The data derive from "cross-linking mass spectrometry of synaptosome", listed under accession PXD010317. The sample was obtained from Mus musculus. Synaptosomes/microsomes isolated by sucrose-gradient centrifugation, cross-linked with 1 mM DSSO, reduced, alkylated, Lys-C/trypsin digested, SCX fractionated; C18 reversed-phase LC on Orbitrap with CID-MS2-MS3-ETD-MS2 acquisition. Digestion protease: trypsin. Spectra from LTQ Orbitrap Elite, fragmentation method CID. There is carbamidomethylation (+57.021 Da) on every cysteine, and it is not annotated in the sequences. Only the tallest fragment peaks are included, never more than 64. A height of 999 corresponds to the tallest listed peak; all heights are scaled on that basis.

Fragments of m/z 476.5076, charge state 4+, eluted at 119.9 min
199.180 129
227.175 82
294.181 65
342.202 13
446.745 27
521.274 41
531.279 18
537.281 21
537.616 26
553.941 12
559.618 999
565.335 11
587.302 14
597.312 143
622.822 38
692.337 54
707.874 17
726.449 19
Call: LIDFGIAHRIEAGSEFK (0.90)
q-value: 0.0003
Source protein: Death-associated protein kinase 3 (Dapk3, O54784)
Position in protein: 159-175
Protein's organism: Mus musculus
Measured neutral mass: 1902.001 Da
Stretches of unproven order: G5-I6, H8-E15, F16-K17
Annotated peaks:
y15^3	559.618
y16^3	597.312
a2	199.180
b2	227.175
y2	294.181
y14^3	521.274
y11^2	622.822
b15^3 13C	537.616
b15^3	537.281
y13^2	707.874
y10^2	587.302
b3	342.202